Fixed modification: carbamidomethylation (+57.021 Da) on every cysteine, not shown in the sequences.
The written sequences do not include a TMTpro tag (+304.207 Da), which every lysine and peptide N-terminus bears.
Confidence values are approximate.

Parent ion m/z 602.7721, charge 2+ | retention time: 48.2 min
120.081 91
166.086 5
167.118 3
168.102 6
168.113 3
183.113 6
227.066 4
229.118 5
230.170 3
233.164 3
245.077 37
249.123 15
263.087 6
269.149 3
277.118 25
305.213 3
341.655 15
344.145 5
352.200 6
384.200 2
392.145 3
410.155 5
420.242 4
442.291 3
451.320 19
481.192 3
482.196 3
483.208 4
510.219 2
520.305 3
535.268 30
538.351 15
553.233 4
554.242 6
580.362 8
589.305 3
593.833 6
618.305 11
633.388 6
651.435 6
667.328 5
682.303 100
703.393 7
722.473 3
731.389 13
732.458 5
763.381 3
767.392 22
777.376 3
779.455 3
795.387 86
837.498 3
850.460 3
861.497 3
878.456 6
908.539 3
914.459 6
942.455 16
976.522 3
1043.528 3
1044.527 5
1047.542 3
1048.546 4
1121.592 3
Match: DDM[+15.9949]IFED (confident)
PTMs: oxidation on M3
Elemental formula: C45[13C]7H78N8[15N]2O20S
Calculated mass: 1203.5290 Da
Error: +0.5 ppm
Intensity explained: 69%
Source protein: Sodium/potassium-transporting ATPase subunit beta-1 (Atp1b1, P14094)
Precursor neutral mass: 1203.530 Da
Termini: one end was not made by the enzyme
Marked peaks: immonium F 120.081, y2-H2O 245.077, int(FE-CO) 249.123, y2 263.087, int(FE) 277.118, intact tag 305.213, y3-H2O 392.145, y3 410.155, b1 420.242, b2 535.268, b3-CH4SO 618.305, b3 682.303, b4-CH4SO 731.389, a4 767.392, b4-H2O 777.376, b4 795.387, b5-CH4SO 878.456, a5 914.459, b5 942.455

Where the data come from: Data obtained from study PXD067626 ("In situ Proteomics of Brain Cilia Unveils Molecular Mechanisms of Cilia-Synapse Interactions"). Origin (species): Mus musculus. enzyme=trypsin. Fragmentation was carried out by HCD.